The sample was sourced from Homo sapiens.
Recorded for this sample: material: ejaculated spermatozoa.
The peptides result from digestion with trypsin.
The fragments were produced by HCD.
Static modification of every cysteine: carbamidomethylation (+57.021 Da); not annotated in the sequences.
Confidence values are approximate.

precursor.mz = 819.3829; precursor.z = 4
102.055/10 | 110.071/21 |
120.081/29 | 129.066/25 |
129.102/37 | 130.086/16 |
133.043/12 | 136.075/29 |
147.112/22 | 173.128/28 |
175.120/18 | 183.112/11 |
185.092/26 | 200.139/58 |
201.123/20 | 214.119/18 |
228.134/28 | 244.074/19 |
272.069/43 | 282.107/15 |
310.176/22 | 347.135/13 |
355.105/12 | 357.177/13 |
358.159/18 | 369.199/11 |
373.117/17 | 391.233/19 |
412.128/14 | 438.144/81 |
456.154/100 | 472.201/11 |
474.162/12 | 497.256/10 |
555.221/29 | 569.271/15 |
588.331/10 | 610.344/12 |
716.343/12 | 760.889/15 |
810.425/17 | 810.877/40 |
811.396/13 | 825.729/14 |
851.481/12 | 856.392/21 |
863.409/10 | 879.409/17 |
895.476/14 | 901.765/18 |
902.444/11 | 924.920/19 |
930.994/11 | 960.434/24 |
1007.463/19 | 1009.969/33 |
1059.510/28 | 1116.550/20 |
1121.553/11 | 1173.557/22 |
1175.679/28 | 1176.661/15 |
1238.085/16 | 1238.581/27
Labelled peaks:
- b4-H2O, 456.154
- NL-CO internal, 200.139
- b2, 272.069
- y1-H2O, 129.102
- y16^2, 1009.969
- b5-H2O, 555.221
- immonium F, 120.081
- immonium Y, 136.075
- TV-CO internal, 173.128
- y17^2, 1059.510
- NL internal, 228.134
- b11-H2O, 1238.581
- y15^2, 960.434
- y19^2, 1173.557
- y1, 147.112
- y2, 310.176
- immonium H, 110.071
- y13^2, 856.392
- TV internal, 201.123
- a2, 244.074
- y14^2, 924.920
- y7, 1007.463
- LED internal, 358.159
- VN internal, 214.119
- y6, 879.409
- b3, 373.117
- y1-NH3, 130.086
- y20^2, 1238.085
- y4, 569.271
- y20^3, 825.729
- NLE internal, 357.177
- b4, 474.162
- y5, 716.343
- immonium C(cam), 133.043
- b3-H2O, 355.105
- NLED internal, 472.201
- TV-H2O internal, 183.112
- immonium E, 102.055
- y21^3, 863.409
Match: [Gln->pyro-Glu]-QCTTVNLEDLVVAHHEMGHIQYFMQYK, almost certain, 99%
Modified residues: cyclisation to pyroglutamate on the N-terminus; Formula: C145H216N38O43S3; Mass error: -0.6 ppm; Intensity explained: 66%; Source protein: Angiotensin-converting enzyme (ACE, P12821); Position in protein: 974-1000; Protein's organism: Homo sapiens; Observed mass: 3273.502 Da
Another precursor seems to contribute: KLVNSVAGCADDALAGLVACNPNLQLLQGHR/4 at m/z 819.43, with y1 175.120, y3 369.199, y4 497.256, y5 610.344, y7 851.481